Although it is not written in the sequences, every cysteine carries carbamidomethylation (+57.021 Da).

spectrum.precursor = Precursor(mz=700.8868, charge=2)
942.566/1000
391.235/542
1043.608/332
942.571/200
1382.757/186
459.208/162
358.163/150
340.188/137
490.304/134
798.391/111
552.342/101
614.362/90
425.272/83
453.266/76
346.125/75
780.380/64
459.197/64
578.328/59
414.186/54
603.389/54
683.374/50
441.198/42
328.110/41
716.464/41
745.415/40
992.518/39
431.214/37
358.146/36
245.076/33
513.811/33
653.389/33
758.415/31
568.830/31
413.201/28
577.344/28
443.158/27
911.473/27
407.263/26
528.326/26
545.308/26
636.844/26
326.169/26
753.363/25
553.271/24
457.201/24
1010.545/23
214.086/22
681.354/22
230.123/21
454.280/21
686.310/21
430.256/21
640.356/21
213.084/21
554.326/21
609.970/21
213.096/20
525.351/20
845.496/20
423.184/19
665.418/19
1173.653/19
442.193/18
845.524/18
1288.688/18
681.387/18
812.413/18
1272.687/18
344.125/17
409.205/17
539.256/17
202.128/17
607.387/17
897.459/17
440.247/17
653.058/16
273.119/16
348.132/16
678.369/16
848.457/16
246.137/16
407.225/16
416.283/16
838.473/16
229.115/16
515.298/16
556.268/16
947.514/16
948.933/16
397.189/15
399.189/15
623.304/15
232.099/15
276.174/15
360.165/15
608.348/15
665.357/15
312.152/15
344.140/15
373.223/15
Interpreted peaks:
y8 942.566
y3 391.235
y9 1043.608
b4 459.208
b3 358.163
internal PEL 340.188
y4 490.304
b7 798.391
internal PELIV 552.342
internal DET 346.125
b7-18 780.380
y10-17^2+ 578.328
y5 603.389
b4-18 441.198
y6 716.464
b9-18 992.518
a4 431.214
internal DE 245.076
b8 911.473
b9 1010.545
y7 845.524
b2 229.115
b5 556.268
y2-18 276.174
y3-18 373.223
Sequence: LDETPELIVPFK - secure
Modifications: none
Monoisotopic mass: 1399.7599 Da
Precursor error: -0.6 ppm
Share of listed intensity explained: 60%
Bond coverage: 8 of 11
From protein: RNA pyrophosphohydrolase (rppH, B8H5H3)
Organism: Caulobacter vibrioides
Observed mass: 1399.759 Da
Residues whose order the peaks leave open: L1-D2, P10-K12

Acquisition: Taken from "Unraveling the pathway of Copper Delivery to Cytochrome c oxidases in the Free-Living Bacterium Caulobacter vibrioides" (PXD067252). Sample from Caulobacter vibrioides NA1000. Experimental condition: strain: NA1000; material: whole cells. Cleaved with trypsin. Measured on timsTOF Pro.